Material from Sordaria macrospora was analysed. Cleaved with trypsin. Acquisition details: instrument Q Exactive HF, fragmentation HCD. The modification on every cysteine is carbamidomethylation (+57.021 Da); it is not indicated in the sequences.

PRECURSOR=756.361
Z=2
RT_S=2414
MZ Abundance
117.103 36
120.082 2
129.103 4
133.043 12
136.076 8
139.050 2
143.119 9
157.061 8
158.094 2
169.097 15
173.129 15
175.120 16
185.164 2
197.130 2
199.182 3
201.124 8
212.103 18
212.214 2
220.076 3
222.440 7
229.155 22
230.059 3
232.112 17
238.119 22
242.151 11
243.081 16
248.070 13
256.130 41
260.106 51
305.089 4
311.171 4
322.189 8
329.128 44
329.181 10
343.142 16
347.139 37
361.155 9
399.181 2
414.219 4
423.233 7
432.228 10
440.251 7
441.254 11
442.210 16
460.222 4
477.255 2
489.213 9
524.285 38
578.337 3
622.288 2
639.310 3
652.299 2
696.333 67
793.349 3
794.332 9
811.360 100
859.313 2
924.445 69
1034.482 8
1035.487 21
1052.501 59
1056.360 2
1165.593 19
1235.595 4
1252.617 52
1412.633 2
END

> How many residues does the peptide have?
13 residues long.

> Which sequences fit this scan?
  VCSIQLN[Deamidated]GDTTFR, 99%

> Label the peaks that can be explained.
y(7) at 811.360, y(8) at 924.445, y(6) at 696.333, y(9) at 1052.501, y(11) at 1252.617, b(2) at 260.106, b(3)-H2O at 329.128, y(4) at 524.285, b(3) at 347.139, y(10) at 1165.593, a(2) at 232.112, y(1) at 175.120, b(4)-H2O at 442.210, internal CSI-H2O at 343.142, internal SI-CO at 173.129, internal CS at 248.070, imm C(cam) at 133.043, internal IQ at 242.151, a(4) at 432.228, internal SIQ at 329.181, internal CSI at 361.155, internal CSIQ at 489.213, y(7)-NH3 at 794.332, y(9)-H2O at 1034.482, internal SI at 201.124, y(2) at 322.189, y(3) at 423.233, b(4) at 460.222, internal SIQ-H2O at 311.171, y(11)-NH3 at 1235.595, internal CS-CO at 220.076, y(7)-H2O at 793.349, internal CS-H2O at 230.059, y(5) at 639.310, imm F at 120.082, y(1)-NH3 at 158.094, y(5)-NH3 at 622.288